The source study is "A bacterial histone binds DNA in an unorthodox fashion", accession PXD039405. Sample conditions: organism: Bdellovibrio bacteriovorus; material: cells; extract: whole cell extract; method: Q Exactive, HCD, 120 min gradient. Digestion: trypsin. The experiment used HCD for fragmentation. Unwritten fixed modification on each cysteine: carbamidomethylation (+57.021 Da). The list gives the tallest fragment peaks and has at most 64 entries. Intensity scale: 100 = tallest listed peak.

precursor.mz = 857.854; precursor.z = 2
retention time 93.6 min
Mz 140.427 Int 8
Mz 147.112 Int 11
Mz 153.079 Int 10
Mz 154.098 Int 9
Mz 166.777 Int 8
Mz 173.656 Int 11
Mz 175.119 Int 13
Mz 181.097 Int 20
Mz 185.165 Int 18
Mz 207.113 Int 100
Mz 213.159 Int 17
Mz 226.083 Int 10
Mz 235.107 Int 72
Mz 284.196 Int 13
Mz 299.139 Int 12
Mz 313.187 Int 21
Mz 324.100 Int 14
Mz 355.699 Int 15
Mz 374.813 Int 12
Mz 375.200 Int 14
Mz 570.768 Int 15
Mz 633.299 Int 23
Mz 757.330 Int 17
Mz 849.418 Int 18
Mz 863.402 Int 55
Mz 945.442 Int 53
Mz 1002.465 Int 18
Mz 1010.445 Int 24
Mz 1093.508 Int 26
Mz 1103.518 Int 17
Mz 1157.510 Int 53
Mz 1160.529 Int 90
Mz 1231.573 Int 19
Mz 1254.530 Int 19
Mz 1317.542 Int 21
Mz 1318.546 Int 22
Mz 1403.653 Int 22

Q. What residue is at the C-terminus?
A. That is lysine (K).

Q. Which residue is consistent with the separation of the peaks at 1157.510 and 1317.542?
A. The residue matching the gap of 160.032 is cysteine (C) with carbamidomethylation, residue mass 160.031.

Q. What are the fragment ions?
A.
- a(2), 207.113
- b(2), 235.107
- y(7), 863.402
- y(9), 1157.510
- y(9)-CH4SO, 1093.508
- y(8), 1010.445
- y(5), 633.299
- y(10) iso1, 1318.546
- y(10), 1317.542
- y(1), 147.112

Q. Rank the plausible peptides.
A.
- AYYCFM(+15.99)TEEDIEK, probability 99%

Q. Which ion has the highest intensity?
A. The peak at m/z 207.113 is a(2): the first 2 residues (AY), charge 1+, minus CO.

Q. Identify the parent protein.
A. Glutamate--tRNA ligase (gltX, Q6MKR6, Bdellovibrio bacteriovorus), residues 114 to 126.